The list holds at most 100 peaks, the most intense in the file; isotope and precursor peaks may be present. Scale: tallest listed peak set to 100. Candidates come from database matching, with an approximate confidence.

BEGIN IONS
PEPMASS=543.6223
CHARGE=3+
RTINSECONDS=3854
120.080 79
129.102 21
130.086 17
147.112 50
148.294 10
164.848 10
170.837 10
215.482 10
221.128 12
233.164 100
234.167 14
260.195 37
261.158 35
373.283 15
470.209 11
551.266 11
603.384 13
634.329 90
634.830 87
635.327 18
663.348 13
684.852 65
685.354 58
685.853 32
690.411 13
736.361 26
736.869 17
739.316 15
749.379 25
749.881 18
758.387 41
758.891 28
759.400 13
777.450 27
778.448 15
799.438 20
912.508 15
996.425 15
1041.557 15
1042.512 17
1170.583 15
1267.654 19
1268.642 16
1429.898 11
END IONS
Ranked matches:
1) IFTPEEISSMVLLK with a sodium ion in place of a proton (+21.982 Da); the site is not settled, 90%
From protein: Heat shock protein hsp-1 (hsp-1, P09446)
Protein positions: 114-127
Observed mass: 1627.845 Da
Fragment ions:
147.112,y(1)
260.195,y(2)
373.283,y(3)
603.384,y(5)
690.411,y(6)
777.450,y(7)
1041.557,y(9)
1267.654,y(11)
634.329,y(11)^2
684.852,y(12)^2
758.387,y(13)^2
261.158,b(2)
739.316,b(6)
129.102,y(1)-18
130.086,y(1)-17
749.379,y(13)-18^2
233.164,a(2)
120.080,immonium F
234.167,a(2) isotope
634.830,y(11)^2 isotope
635.327,y(11)^2 2nd isotope
685.354,y(12)^2 isotope
685.853,y(12)^2 2nd isotope
749.881,y(13)-18^2 isotope
758.891,y(13)^2 isotope
759.400,y(13)^2 2nd isotope
778.448,y(7) isotope

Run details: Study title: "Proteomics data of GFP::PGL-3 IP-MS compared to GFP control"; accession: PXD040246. This one is from Caenorhabditis elegans. Recorded for this sample: material: embryos; treatment: heat stress (26 °C); extract: GFP-Trap immunoprecipitation. The digestion used trypsin. Peptides were fragmented with HCD and the spectra were recorded on Orbitrap Exploris 480.